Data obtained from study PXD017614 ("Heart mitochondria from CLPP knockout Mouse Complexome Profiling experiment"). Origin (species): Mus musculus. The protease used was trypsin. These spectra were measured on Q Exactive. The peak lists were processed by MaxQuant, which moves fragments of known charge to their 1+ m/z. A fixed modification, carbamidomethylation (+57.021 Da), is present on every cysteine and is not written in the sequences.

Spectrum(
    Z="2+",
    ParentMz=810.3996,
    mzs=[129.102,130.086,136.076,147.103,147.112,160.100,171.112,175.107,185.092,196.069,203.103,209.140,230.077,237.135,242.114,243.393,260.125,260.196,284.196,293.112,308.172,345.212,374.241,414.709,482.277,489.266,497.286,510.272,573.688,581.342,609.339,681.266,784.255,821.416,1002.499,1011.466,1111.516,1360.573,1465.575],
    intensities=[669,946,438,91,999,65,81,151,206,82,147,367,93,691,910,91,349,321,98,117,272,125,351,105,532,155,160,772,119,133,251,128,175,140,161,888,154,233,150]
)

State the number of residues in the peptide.
The peptide has 14 residues.

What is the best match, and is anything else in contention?
TTGLHVTEYEDNLK
Certainty: 0.99

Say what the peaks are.
y1-H2O at 129.10, y1-NH3 at 130.09, imm Y at 136.08, y1 at 147.11, internal GL at 171.11, a2 at 175.11, b2-H2O at 185.09, b2 at 203.10, internal HV-CO at 209.14, internal DN at 230.08, internal HV at 237.14, b3-H2O at 242.11, b3 at 260.13, y2 at 260.20, internal EY at 293.11, internal GLH at 308.17, y3 at 374.24, a5 at 482.28, y4 at 489.27, b5 at 510.27, a6 at 581.34, b6 at 609.34, b8-H2O at 821.42, b9 at 1002.50, y8 at 1011.47

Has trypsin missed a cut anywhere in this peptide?
None.

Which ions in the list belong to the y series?
y1, y2, y3, y4 and y8.

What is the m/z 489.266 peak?
m/z 489.266 is assigned as y4, that is, the last 4 residues (DNLK), charge 1+.